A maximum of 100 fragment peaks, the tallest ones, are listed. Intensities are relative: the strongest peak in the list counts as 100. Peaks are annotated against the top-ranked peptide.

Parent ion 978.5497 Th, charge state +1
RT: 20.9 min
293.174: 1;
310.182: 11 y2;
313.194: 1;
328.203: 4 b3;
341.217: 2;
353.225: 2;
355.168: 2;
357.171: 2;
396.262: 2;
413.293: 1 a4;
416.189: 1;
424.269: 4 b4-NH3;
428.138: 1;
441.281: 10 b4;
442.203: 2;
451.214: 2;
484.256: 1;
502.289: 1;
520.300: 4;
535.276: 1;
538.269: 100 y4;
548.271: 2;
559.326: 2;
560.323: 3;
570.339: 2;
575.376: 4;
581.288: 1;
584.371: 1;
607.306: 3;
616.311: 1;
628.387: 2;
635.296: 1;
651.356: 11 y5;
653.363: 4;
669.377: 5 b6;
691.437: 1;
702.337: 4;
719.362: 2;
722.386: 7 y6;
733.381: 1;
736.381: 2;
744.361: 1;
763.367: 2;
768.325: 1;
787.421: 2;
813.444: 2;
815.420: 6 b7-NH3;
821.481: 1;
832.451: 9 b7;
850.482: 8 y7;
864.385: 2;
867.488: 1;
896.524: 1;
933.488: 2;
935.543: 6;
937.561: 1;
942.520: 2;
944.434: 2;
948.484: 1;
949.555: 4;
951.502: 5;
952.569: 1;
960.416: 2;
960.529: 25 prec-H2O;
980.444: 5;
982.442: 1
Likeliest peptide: QKAIPMYK
How sure: 99%
Also possible: none in contention
PTMs: none; Monoisotopic mass: 977.5368 Da; Precursor mass error: +5.7 ppm; Matched intensity: 65%; Bond coverage: 6 of 7; From protein: V-type proton ATPase subunit E 1 (ATP6V1E1, P36543); Precursor neutral mass: 977.542 Da

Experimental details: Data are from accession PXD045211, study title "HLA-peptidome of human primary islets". The sample was sourced from Homo sapiens. Sample conditions: material: pancreatic islets; clinical group: non-diabetic donor; treatment: none (untreated); extract: HLA class I-bound peptides (W6/32 immunoprecipitation). Protease digestion: not performed. Instrument: timsTOF SCP.